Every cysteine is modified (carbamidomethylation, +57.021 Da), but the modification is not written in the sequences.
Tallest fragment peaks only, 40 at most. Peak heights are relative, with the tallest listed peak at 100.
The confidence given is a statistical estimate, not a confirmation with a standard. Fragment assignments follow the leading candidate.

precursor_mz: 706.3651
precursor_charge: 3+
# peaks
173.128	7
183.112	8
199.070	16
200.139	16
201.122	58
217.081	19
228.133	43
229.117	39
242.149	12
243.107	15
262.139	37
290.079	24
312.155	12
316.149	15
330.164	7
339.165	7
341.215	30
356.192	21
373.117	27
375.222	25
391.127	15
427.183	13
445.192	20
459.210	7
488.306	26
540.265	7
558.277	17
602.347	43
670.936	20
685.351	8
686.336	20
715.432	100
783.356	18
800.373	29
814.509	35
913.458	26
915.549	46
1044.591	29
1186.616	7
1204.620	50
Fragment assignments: y2+ (262.139), y3+ (375.222), y4+ (488.306), y5+ (602.347), y6+ (715.432), y7+ (814.509), y8+ (915.549), y9+ (1044.591), y10+ (1204.620), b2+ (229.117), b3+ (316.149), b4+ (445.192), b5+ (558.277), b6+ (686.336), b7+ (800.373), b8+ (913.458), y10-H2O+ (1186.616), b4-H2O+ (427.183), b5-H2O+ (540.265), b7-NH3+ (783.356), a2+ (201.122), internal ES-H2O (199.070), internal NI-CO (200.139), internal ES (217.081), internal NI (228.133), internal LQ (242.149), internal QN (243.107), internal CE (290.079), internal SEL-H2O (312.155), internal SEL (330.164), internal LNL (341.215), internal LQN (356.192), internal CET-H2O (373.117), internal CET (391.127), internal ESEL (459.210)
Top hit: VESELQNICETVLNLLDK (confident, 99%)
Mods: only the fixed ones | Formula: C90H153N23O33S | Explained intensity: 95% | Cleavages seen: 15 of 17 | Observed mass: 2116.073 Da

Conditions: The origin of the sample is Xenopus tropicalis. Sample details: material: whole embryo lysate, soluble fraction; genotype: wild type; treatment: uninjected control; time: stage 10. Source instrument: LTQ Orbitrap Elite.